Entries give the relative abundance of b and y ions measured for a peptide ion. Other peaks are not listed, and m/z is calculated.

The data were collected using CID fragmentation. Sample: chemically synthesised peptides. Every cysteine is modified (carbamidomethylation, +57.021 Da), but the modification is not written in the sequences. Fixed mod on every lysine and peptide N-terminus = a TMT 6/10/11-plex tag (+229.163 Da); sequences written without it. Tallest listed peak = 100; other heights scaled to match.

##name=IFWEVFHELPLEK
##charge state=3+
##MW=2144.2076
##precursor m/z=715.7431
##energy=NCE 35
#,Mass,rel_int,label
1,343.254,1,b1
2,358.231,2,y4++
3,376.276,19,y1
4,414.773,1,y5++
5,505.318,16,y2
6,547.824,5,y7++
7,594.824,31,b7++
8,618.402,7,y3
9,621.358,2,y8++
10,659.345,100,b8++
11,670.892,4,y9++
12,676.402,2,b3
13,764.414,2,b10++
14,805.445,7,b4
15,820.956,4,b11++
16,828.539,19,y5
17,885.477,6,b12++
18,901.988,2,y12++
19,904.513,11,b5
20,957.582,8,y6
21,1051.581,16,b6
22,1094.641,1,y7
23,1188.640,1,b7

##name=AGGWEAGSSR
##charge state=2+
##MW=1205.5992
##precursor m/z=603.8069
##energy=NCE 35
#,Mass,rel_int,label
1,175.119,6,y1
2,239.124,1,y5++
3,262.151,2,y2
4,301.207,18,b1
5,349.183,2,y3
6,358.229,12,b2
7,396.685,1,y7++
8,406.204,8,y4
9,415.250,13,b3
10,425.196,1,y8++
11,453.707,2,y9++
12,477.242,87,y5
13,730.372,100,b5
14,792.363,7,y7
15,801.409,29,b6
16,849.385,15,y8
17,858.431,24,b7
18,906.406,40,y9
19,945.463,20,b8
20,1032.495,23,b9

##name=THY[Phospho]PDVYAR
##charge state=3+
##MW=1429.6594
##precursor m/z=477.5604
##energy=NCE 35
#,Mass,rel_int,label
1,175.119,8,y1
2,234.642,14,b2++
3,246.156,6,y2
4,312.161,4,y5++
5,331.218,5,b1
6,356.157,91,b3++
7,360.687,100,y6++
8,404.683,4,b4++
9,409.219,32,y3
10,462.197,95,b5++
11,468.277,100,b2
12,508.288,60,y4
13,511.731,20,b6++
14,550.732,2,y8++
15,593.263,10,b7++
16,623.315,23,y5
17,628.781,12,b8++
18,711.306,34,b3
19,720.367,99,y6
20,963.397,4,y7